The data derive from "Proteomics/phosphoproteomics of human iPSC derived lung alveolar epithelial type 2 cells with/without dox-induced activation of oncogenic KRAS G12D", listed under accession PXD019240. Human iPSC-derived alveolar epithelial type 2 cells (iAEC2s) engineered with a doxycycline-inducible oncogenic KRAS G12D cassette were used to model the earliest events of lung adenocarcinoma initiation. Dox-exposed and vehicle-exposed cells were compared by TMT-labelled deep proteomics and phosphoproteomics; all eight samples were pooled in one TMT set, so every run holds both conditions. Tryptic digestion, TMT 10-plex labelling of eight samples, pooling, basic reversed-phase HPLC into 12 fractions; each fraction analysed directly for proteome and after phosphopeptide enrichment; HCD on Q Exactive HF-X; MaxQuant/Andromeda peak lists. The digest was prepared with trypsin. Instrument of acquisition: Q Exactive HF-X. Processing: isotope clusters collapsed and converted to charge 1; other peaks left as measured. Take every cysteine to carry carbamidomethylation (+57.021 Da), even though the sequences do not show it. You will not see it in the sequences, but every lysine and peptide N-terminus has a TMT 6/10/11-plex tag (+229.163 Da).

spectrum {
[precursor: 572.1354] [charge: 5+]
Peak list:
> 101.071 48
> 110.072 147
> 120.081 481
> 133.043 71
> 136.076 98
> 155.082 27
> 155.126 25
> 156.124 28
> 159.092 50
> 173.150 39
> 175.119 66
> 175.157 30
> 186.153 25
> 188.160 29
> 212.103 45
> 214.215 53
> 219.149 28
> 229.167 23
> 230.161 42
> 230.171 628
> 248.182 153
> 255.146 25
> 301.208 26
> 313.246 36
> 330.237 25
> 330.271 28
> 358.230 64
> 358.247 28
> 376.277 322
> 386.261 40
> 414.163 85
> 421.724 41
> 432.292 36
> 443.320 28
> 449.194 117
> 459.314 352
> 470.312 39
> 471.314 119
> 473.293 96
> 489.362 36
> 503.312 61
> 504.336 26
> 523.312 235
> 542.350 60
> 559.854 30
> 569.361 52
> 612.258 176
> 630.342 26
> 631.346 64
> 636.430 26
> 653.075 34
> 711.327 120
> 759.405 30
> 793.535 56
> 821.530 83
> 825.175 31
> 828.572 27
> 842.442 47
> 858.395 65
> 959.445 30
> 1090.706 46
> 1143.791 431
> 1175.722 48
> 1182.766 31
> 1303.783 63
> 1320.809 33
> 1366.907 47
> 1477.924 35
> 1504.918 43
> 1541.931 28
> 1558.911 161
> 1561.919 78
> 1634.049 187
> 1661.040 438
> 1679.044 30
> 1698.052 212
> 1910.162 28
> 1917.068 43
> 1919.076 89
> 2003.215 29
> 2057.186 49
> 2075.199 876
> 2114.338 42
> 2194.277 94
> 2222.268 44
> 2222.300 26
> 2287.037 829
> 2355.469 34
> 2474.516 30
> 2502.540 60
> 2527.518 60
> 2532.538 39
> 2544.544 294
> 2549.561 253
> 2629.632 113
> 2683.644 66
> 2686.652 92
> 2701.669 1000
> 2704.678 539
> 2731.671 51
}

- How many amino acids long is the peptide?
  The peptide has 18 residues.

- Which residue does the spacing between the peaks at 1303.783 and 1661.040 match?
  Taking the difference yields 357.257, in agreement with lysine (K) with a TMT 6/10/11-plex tag, residue mass 357.258.

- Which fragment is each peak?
  101.071 (immonium Q), 120.081 (immonium F), 136.076 (immonium Y), 230.171 (tag ion), 301.208 (b1), 376.277 (y1), 459.314 (y2-CH4SO), 503.312 (b5++), 523.312 (y2), 559.854 (b6++), 793.535 (a3), 821.530 (b3), 1175.722 (b7), 1303.783 (b8), 1661.040 (b9), 2057.186 (b14-NH3)

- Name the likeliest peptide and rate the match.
  AKYPSLGQKPGGSDFLM(ox)K
ID confidence: 99%
Alternatives: -